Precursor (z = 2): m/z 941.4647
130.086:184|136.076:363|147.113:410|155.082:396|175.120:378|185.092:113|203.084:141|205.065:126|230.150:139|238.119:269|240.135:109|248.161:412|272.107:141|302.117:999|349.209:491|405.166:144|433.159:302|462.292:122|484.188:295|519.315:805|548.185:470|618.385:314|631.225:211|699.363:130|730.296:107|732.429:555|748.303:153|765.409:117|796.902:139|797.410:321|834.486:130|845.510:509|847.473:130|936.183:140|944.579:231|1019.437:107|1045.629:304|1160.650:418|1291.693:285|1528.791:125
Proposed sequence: ASMPGM[Oxidation]MDTVLNVGLTTK (confidence 95%)
Modified residues: oxidation on M6
Chemical formula: C78H136N20O27S3
Calculated mass: 1880.9046 Da
Precursor error: +5.4 ppm
Bonds covered: 13 of 17
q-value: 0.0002
Protein match: Pyruvate, phosphate dikinase (ppdK, A0A0K2GF53)
Position in protein: 102-119
Protein's organism: Nitrospira moscoviensis
Neutral mass: 1880.915 Da
Order not fixed by the main ion series: A1-M3, P4-M6
Peak assignments: 130.086 = y(1)-NH3 | 147.113 = y(1) | 155.082 = int(PG) | 205.065 = int(GM[Oxidation]) | 230.150 = y(2)-H2O | 248.161 = y(2) | 272.107 = b(3)-H2O | 302.117 = int(PGM[Oxidation]) | 349.209 = y(3) | 433.159 = int(MPGM[Oxidation]) | 462.292 = y(4) | 519.315 = y(5) | 548.185 = int(PGM[Oxidation]MD) | 618.385 = y(6) | 732.429 = y(7) | 796.902 = y(15)²⁺ | 845.510 = y(8) | 944.579 = y(9) | 1045.629 = y(10) | 1160.650 = y(11) | 1291.693 = y(12)

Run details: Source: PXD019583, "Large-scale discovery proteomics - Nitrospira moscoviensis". The sample was sourced from Nitrospira moscoviensis. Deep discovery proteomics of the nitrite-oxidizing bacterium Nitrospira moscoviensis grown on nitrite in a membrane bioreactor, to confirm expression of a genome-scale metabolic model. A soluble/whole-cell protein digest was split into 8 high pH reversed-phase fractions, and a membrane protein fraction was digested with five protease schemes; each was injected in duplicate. Conditions of this sample: strain: M-1; genome: NZ_CP011801.1; material: cells; medium: NOB mineral salts medium with nitrite; setting: membrane bioreactor, steady state; extract: membrane protein fraction (DDM solubilised). Proteins were digested with trypsin. Instrument for these spectra: Q Exactive.